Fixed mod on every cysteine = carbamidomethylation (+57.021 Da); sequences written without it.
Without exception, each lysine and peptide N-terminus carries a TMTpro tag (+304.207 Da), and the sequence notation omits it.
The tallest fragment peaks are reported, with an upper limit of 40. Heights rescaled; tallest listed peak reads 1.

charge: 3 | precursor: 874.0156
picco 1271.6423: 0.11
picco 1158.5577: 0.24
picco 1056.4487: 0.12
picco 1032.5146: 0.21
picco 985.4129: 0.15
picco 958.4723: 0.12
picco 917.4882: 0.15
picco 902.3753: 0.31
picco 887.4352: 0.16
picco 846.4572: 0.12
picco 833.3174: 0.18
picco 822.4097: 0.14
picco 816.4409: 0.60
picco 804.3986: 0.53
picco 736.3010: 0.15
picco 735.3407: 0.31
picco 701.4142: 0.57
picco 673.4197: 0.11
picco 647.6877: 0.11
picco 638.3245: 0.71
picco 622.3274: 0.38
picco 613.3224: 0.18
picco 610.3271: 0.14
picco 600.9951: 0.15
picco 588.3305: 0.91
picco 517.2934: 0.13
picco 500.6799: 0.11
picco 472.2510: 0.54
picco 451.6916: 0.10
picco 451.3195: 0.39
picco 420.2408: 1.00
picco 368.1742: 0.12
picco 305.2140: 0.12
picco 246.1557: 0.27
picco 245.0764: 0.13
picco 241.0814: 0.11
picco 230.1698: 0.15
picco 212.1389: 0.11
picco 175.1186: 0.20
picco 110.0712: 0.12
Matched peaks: y1+ +R = 175.12, y2+ +A = 246.16, y4+ +PE = 472.25, y6+ +PS[Phospho] = 736.30, y8++ +PS[Phospho] = 500.68, b1+ +D = 420.24, b2+ +P = 517.29, b3+ +A = 588.33, b4+ +L = 701.41, b5+ +D = 816.44, b6+ +T = 917.49, y6-H3PO4+ = 638.32, y8-H3PO4+ = 902.38, y8-H3PO4++ = 451.69, a4+ = 673.42, tag ion = 305.21
Proposed peptide: DPALDTNGS[Phospho]LAT[Phospho]PS[Phospho]PS[Phospho]PEAR (confidence 80%) or another sequence or form (confidence 20%)

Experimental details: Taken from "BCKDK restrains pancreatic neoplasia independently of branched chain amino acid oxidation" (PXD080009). Sampled organism(s): Mus musculus. Recorded for this sample: material: pancreas tissue; extract: phosphopeptide enrichment (Fe-NTA). Protease for the digest: trypsin. Instrument: Orbitrap Fusion Lumos (fragmentation by HCD).